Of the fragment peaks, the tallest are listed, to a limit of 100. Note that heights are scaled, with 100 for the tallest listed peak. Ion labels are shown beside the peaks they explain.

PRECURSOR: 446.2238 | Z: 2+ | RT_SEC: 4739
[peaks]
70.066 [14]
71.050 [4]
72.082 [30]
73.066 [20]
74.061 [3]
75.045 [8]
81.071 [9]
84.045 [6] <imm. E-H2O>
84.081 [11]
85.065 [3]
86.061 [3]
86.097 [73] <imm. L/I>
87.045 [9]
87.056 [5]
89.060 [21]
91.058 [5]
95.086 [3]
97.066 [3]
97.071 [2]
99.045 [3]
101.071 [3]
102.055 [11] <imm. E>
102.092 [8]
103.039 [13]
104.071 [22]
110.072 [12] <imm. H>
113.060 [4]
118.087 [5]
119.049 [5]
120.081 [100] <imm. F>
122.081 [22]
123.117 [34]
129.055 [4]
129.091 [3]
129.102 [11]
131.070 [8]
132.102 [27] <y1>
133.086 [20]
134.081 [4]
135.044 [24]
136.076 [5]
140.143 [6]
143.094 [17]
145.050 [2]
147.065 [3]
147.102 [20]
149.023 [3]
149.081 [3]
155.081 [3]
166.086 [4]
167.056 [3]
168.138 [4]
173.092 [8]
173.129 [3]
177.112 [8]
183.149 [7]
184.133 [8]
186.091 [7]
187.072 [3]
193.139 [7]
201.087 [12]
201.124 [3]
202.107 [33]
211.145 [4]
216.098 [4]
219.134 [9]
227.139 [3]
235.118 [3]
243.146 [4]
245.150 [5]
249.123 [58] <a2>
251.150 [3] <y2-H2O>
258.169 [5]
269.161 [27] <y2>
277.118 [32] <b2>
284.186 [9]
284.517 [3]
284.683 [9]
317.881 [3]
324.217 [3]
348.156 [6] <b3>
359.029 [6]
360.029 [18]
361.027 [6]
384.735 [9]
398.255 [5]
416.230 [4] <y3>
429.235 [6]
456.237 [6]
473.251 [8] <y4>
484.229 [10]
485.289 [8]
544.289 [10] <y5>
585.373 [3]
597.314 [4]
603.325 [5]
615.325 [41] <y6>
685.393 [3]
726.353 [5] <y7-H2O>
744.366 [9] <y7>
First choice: FEAAGFHL, probability 99%
Mods: none
Chemical formula: C43H58N10O11
Calculated monoisotopic mass: 890.4287 Da
Mass error: +4.9 ppm
Share of listed intensity explained: 39%
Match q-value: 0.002
Protein: Calpain small subunit 1 (CAPNS1, P04632)
Position in protein: 198-205
Organism: Homo sapiens
Measured neutral mass: 890.433 Da
Order not shown by the fragments: none

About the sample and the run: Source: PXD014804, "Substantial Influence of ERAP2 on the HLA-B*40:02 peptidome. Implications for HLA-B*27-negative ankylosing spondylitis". organism=Homo sapiens. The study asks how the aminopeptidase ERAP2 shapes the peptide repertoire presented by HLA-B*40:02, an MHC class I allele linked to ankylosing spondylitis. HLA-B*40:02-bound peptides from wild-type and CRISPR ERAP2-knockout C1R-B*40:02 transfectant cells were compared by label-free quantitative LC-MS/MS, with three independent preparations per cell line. Conditions of this sample: strain: HMy2.C1R transfected with HLA-B*40:02; material: B lymphoblastoid cells; extract: HLA class I-bound peptides (W6/32 immunoaffinity, acid elution). Which protease was used? None; the peptides were measured undigested. The mass spectrometer used was Q Exactive, with HCD as the fragmentation method.